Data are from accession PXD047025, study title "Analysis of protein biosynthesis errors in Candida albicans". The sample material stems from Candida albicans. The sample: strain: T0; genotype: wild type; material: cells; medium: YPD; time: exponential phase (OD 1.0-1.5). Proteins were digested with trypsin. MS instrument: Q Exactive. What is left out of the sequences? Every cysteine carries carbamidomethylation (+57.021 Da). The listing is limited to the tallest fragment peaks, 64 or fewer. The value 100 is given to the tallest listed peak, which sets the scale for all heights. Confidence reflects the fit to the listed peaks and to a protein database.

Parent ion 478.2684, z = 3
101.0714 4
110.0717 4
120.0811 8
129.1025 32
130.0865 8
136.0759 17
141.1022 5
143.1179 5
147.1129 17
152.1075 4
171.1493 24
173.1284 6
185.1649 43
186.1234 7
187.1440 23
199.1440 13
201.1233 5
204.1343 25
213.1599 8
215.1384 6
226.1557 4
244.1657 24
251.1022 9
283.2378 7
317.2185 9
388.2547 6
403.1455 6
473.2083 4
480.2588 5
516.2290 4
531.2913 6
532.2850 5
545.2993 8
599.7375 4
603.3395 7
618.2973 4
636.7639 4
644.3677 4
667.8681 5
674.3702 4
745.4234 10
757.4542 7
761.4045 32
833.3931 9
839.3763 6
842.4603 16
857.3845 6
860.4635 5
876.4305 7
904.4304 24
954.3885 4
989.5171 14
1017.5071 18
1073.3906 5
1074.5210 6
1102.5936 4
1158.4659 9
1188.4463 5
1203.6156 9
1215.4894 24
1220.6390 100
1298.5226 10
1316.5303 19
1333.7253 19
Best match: VIFRDQASQALGK, near certain, 99%
PTMs: none
Error: -0.0 ppm
Intensity explained: 40%
Bonds covered: 6 of 12
Protein match: Mitochondrial thiamine pyrophosphate carrier 1 (YHM1, A0A1D8PPR4)
Taxon: Candida albicans
Neutral mass: 1431.783 Da
Stretches of unproven order: F3-Q9
Marked peaks:
y11: 1220.6390
a2: 185.1649
y1-H2O: 129.1025
y2: 204.1343
y12: 1333.7253
y1: 147.1129
y11-NH3: 1203.6156
y3: 317.2185
y1-NH3: 130.0865
Imm-F: 120.0811
b2: 213.1599
y2-H2O: 186.1234
y4: 388.2547
internal IFRD: 532.2850
Imm-Q: 101.0714